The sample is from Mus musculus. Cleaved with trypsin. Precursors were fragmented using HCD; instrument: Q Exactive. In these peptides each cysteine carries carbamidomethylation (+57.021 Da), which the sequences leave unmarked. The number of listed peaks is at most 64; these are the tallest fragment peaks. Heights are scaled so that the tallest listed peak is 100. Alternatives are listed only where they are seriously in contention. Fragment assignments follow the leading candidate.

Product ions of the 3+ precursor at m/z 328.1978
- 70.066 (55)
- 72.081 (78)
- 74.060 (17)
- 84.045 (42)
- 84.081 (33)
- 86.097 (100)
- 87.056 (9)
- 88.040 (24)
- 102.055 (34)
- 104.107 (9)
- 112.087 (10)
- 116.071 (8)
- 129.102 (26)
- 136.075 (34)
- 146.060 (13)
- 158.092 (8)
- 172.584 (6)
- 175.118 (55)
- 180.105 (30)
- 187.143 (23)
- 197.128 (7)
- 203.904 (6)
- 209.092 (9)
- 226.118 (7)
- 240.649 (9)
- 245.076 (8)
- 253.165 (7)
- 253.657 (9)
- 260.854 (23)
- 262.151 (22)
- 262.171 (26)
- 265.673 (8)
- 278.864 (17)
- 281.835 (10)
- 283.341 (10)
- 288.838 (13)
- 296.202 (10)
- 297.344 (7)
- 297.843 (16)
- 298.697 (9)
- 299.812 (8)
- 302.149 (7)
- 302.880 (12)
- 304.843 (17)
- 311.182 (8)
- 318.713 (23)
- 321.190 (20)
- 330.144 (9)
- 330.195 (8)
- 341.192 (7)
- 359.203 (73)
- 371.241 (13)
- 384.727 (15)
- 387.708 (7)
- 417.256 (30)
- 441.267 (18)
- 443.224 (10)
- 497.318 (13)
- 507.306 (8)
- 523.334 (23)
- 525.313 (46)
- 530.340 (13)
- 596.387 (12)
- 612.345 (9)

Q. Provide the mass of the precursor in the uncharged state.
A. From (m/z − 1.00728) × 3 we get 981.572 Da.

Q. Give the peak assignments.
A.
  175.118 y1 +R
  262.151 y2 +S
  359.203 y3 +P
  180.105 y3^2
  612.345 y6 +PGV
  384.727 y7^2 +R
  441.267 y8^2 +L
  371.241 b3 +TLR
  525.313 b5 +PG
  158.092 y1-NH3
  341.192 y3-H2O
  197.128 b2-H2O
  507.306 b5-H2O
  74.060 a1
  187.143 a2
  497.318 a5
  311.182 internal RPG
  70.066 imm P
  72.081 imm V
  86.097 imm L/I
  112.087 imm R-NH3

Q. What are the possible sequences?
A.
1. TLRPGVPSR	99%

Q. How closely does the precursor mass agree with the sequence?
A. Calc. m/z 328.1979, error -0.4 ppm.

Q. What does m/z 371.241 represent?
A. Identity of m/z 371.241: b3 - the first 3 residues (TLR), charge 1+.